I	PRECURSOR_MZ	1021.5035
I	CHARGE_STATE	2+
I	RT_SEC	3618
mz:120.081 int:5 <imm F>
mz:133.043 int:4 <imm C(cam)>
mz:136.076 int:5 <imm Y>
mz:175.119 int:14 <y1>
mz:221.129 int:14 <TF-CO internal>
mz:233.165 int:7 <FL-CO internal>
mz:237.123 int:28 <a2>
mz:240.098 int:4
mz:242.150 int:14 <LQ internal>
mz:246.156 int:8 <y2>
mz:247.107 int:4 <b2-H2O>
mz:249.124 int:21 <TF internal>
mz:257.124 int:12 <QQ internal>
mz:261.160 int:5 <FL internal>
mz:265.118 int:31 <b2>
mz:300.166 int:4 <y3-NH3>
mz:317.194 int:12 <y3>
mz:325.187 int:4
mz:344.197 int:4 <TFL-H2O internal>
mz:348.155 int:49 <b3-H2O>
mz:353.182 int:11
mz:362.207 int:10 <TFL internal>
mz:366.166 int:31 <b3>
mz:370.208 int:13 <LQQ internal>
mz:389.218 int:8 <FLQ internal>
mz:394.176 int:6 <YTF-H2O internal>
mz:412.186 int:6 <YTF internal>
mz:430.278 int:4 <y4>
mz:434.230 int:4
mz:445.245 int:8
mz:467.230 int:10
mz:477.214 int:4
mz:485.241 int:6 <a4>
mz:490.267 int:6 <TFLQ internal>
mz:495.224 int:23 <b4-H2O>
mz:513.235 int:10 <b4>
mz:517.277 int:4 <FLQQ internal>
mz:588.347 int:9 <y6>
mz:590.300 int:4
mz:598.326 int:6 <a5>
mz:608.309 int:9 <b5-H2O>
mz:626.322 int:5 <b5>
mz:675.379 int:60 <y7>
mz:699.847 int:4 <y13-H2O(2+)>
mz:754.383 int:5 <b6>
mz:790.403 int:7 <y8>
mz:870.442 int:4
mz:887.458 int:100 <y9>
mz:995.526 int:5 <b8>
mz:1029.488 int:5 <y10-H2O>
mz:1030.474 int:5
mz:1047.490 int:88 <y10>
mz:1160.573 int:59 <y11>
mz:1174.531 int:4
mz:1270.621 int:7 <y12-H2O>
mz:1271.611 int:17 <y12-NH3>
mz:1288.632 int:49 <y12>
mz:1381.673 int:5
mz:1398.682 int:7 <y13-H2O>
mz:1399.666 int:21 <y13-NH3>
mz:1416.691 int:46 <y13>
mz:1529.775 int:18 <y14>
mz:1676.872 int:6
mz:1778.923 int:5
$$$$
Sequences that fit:
1) TYTFLQQLC(cam)PDSGTIAAR [confident, 99%]
Formula: C89H140N24O29S | Monoisotopic mass: 2040.9939 Da | Mass error: -0.7 ppm | Intensity explained: 92%

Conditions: Species sampled: Homo sapiens. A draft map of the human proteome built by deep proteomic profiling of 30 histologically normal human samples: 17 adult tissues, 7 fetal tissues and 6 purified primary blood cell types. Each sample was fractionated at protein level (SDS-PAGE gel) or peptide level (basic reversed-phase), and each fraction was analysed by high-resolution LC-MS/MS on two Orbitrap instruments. Conditions of this sample: clinical group: histologically normal; time: adult; material: monocytes; extract: basic reversed-phase peptide fractionation; method: basic reversed-phase fractionation, LTQ Orbitrap Elite; fraction: 16. MS2 fragmentation method: HCD.